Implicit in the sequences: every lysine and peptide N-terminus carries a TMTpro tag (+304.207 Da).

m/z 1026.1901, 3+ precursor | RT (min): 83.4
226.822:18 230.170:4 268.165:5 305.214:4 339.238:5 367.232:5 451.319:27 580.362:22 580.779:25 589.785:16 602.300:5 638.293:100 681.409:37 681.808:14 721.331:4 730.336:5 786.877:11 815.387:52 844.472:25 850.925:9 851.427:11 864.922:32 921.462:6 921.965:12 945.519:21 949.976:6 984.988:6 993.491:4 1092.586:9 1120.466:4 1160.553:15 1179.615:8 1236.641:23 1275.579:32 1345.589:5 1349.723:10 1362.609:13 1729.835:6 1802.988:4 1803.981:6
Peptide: YRYEEDNSPLGVIGSFTYTEK
Confidence: very likely, 90%
Modifications: only the fixed ones
Chemical formula: C127[13C]14H212N28[15N]4O44
Precursor mass error: -6.5 ppm
Intensity explained: 40%
Backbone bonds with an ion: 11 of 20
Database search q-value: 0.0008
Order not shown by the fragments: Y1-D6, S8-V12
Peak annotations:
mz,ion
681.41,y3
451.32,y1
580.78,b6++
844.47,y4
1236.64,y8
580.36,y2
945.52,y5
1160.55,b6
1349.72,y9
1092.59,y6
1179.62,y7
1803.98,y14 isotope
367.23,int PLGV
268.17,int PLG
305.21,whole tag
721.33,b9-NH3++
1802.99,y14

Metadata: Proteins were subjected to digestion with trypsin. Measurements were performed with Orbitrap Fusion Lumos as the instrument.